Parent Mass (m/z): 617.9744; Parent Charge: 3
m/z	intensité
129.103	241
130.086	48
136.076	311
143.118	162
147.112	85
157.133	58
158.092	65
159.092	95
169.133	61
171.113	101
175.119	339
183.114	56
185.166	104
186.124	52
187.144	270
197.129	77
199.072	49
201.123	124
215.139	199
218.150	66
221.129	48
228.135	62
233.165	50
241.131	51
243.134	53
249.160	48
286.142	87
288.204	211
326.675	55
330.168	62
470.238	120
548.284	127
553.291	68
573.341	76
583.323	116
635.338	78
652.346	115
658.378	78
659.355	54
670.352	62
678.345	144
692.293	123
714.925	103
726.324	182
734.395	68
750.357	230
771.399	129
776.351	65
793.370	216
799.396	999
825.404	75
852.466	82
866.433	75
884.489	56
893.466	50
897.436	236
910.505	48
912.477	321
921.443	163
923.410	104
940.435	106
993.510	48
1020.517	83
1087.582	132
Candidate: TRPDLSEIFDDSSK[+43.0058]AK (probable, 85%); alternatively another sequence or form (unlikely, 15%)
Formula: C78H126N22O30 | Mass error: +0.2 ppm | Backbone bonds with an ion: 9 of 15 | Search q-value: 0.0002 | Measured neutral mass: 1850.901 Da | Order taken from the database: T1-D4, D11-K14
Peaks accounted for:
129.103  y1-H2O+
130.086  y1-NH3+
147.112  y1+
201.123  y2-NH3+
218.150  y2+
241.131  b2-NH3+
326.675  b6-H2O++
330.168  LSE internal
470.238  b4+
583.323  b5+
652.346  b6-H2O+
670.352  b6+
678.345  y6+
771.399  a7+
776.351  y7-NH3+
793.370  y7+
799.396  b7+
884.489  a8+
912.477  b8+
923.410  y8-NH3+
940.435  y8+

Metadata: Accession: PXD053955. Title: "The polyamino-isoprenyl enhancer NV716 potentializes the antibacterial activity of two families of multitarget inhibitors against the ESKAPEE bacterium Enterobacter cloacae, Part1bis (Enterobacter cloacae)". Sample origin: Enterobacter cloacae. The sample: strain: ATCC 23355; material: cell lysate; extract: streptavidin enrichment of click-labelled proteins. The protein sample was treated with trypsin for digestion. The instrument used was Q Exactive Plus. The software merged each recognised isotope cluster into one peak at charge 1.